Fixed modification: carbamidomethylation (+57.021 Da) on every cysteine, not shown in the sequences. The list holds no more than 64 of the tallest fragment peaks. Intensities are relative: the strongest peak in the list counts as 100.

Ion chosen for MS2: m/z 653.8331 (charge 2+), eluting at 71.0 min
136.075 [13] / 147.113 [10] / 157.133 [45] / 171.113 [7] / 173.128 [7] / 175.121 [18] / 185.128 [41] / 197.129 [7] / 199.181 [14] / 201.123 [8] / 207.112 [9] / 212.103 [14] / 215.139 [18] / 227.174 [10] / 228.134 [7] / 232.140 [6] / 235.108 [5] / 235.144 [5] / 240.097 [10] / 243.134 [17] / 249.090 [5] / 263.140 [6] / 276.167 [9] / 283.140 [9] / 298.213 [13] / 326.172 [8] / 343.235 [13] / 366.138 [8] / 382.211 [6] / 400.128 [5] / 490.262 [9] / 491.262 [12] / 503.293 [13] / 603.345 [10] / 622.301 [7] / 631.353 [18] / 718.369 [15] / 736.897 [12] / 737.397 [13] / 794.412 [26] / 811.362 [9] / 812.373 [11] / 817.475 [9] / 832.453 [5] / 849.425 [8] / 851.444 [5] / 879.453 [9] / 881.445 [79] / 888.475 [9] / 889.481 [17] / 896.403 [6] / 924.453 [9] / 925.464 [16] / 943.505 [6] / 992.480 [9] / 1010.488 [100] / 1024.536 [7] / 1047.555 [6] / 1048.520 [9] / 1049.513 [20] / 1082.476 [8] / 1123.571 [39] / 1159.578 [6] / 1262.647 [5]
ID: FSEDTDGVLPVK
How sure: fairly confident
Molecular formula: C58H91N13O21 | Theoretical neutral mass: 1305.6452 Da | Precursor error: +4.9 ppm | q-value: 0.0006 | Measured neutral mass: 1305.652 Da | Order not fixed by the main ion series: D4-L9, P10-V11
Explained peaks:
136.075 [13] n/a / 147.113 [10] y1 / 157.133 [45] n/a / 171.113 [7] n/a / 173.128 [7] n/a / 175.121 [18] n/a / 185.128 [41] n/a / 197.129 [7] n/a / 199.181 [14] n/a / 201.123 [8] n/a / 207.112 [9] a2 / 212.103 [14] n/a / 215.139 [18] n/a / 227.174 [10] n/a / 228.134 [7] n/a / 232.140 [6] n/a / 235.108 [5] b2 / 235.144 [5] n/a / 240.097 [10] n/a / 243.134 [17] n/a / 249.090 [5] n/a / 263.140 [6] n/a / 276.167 [9] n/a / 283.140 [9] n/a / 298.213 [13] n/a / 326.172 [8] n/a / 343.235 [13] y3 / 366.138 [8] n/a / 382.211 [6] n/a / 400.128 [5] n/a / 490.262 [9] n/a / 491.262 [12] n/a / 503.293 [13] n/a / 603.345 [10] n/a / 622.301 [7] n/a / 631.353 [18] n/a / 718.369 [15] n/a / 736.897 [12] n/a / 737.397 [13] n/a / 794.412 [26] n/a / 811.362 [9] n/a / 812.373 [11] n/a / 817.475 [9] n/a / 832.453 [5] n/a / 849.425 [8] n/a / 851.444 [5] n/a / 879.453 [9] n/a / 881.445 [79] n/a / 888.475 [9] n/a / 889.481 [17] n/a / 896.403 [6] n/a / 924.453 [9] n/a / 925.464 [16] n/a / 943.505 [6] y9 / 992.480 [9] n/a / 1010.488 [100] n/a / 1024.536 [7] n/a / 1047.555 [6] n/a / 1048.520 [9] n/a / 1049.513 [20] n/a / 1082.476 [8] n/a / 1123.571 [39] n/a / 1159.578 [6] y11 / 1262.647 [5] n/a
Looks chimeric with: ALIESYQNLTR (2+, m/z 654.35): b2 185.128, y2 276.167, b3 298.213, y4 503.293, y5 631.353, y6 794.412, y7 881.445, y8 1010.488, y9 1123.571

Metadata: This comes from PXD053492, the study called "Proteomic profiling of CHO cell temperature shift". The biological source of the sample is Cricetulus griseus. The protease used was trypsin. Run on Orbitrap Eclipse, fragmented with HCD.